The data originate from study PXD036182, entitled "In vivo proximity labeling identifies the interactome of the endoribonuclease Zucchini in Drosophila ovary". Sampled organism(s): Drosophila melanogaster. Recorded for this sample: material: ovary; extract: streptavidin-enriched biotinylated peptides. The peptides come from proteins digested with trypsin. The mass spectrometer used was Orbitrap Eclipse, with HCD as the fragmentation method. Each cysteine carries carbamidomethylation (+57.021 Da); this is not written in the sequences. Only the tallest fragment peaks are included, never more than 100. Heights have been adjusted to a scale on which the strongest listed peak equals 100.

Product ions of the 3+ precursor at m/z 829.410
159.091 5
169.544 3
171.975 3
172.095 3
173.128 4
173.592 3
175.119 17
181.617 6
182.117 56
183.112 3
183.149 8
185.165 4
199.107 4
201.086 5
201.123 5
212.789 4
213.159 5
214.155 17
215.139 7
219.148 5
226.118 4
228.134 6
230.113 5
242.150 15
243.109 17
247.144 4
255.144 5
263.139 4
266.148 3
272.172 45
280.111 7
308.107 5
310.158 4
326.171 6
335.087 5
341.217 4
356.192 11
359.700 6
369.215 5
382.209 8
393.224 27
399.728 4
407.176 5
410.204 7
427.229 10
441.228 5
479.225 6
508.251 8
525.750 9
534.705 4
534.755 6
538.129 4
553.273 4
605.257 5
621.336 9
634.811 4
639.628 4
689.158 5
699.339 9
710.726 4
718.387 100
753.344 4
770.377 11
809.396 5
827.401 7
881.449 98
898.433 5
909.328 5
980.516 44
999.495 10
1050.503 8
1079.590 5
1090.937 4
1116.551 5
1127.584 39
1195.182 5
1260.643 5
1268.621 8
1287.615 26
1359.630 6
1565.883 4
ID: AGNLASGGAAGATSLCFVYPLDFAR (99%)
Modified residues: only the fixed ones
Molecular formula: C110H168N30O34S
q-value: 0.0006
Observed mass: 2485.208 Da
Peptide ends: one end was not made by the enzyme
Residues the ladder does not order: A1-N3, S6-A9, T13-L15, F23-A24
Fragment annotation:
  173.128 internal SL-CO
  175.119 y1
  183.112 internal SL-H2O
  201.123 internal SL
  219.148 internal FV-CO
  228.134 internal NL
  230.113 internal GAT
  243.109 b3
  247.144 internal FV
  263.139 internal VY
  280.111 internal CF-CO
  308.107 internal CF
  326.171 internal PLD
  356.192 b4
  359.700 y6++
  393.224 y3
  407.176 internal CFV
  410.204 b5-NH3
  427.229 b5
  441.228 y7++
  508.251 y4
  553.273 b7-H2O
  621.336 y5
  699.339 b9
  718.387 y6
  770.377 b10
  809.396 b11-H2O
  827.401 b11
  881.449 y7
  898.433 b12
  980.516 y8
  1127.584 y9
  1287.615 y10
  1359.630 b16